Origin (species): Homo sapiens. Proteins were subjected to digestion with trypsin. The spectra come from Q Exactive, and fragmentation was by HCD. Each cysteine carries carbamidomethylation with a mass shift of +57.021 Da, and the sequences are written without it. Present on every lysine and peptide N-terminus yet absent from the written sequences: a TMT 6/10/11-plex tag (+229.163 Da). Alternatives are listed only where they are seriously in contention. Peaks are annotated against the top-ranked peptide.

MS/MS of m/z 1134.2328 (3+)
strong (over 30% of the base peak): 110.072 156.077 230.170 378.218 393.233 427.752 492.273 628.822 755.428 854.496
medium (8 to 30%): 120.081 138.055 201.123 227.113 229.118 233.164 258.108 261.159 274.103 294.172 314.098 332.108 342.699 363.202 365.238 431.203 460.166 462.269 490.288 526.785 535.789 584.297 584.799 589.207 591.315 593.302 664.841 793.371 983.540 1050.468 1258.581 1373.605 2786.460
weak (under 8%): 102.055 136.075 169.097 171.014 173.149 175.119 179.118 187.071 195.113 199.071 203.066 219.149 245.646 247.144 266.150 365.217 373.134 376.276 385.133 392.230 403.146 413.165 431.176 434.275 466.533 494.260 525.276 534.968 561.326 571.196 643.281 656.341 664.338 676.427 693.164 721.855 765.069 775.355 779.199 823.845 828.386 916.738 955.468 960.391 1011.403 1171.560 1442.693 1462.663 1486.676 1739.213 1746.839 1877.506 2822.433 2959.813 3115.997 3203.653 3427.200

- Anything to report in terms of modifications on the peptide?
  None to report.

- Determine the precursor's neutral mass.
  Neutral mass: 3399.677 Da; formula: (m/z − 1.00728) × 3.

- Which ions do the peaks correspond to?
  156.077 -> y1 +H | 227.113 -> y2 +A | 431.203 -> y4 +GF | 643.281 -> y6 +PD | 955.468 -> y9 +GVR | 1258.581 -> y12 +SSE | 1373.605 -> y13 +D | 1486.676 -> y14 +I | 1746.839 -> y16 +FL | 393.233 -> b1 +Y | 490.288 -> b2 +P | 755.428 -> b5 +PPA | 854.496 -> b6 +V | 983.540 -> b7 +E | 1442.693 -> b12 | 365.238 -> a1 | 169.097 -> int(PA) | 187.071 -> int(DA) | 195.113 -> int(PP) | 201.123 -> int(VE-CO) | 203.066 -> int(SD) | 219.149 -> int(VF-CO) | 229.118 -> int(VE) | 233.164 -> int(FL-CO) | 247.144 -> int(VF) | 258.108 -> int(DAA) | 261.159 -> int(FL) | 266.150 -> int(PPA) | 274.103 -> int(SDA) | 314.098 -> int(ESD-H2O) | 332.108 -> int(ESD) | 363.202 -> int(PPPA) | 365.217 -> int(PPAV) | 373.134 -> int(DAAD) | 403.146 -> int(ESDA) | 431.176 -> int(VESD) | 462.269 -> int(PPPAV) | 494.260 -> int(PPAVE) | 591.315 -> int(PPPAVE) | 102.055 -> Imm-E | 110.072 -> Imm-H | 120.081 -> Imm-F | 136.075 -> Imm-Y | 230.170 -> cleaved tag

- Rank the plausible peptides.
  YPPPAVESDAADIVFLIDSSEGVRPDGFAH
Assignment confidence: 0.99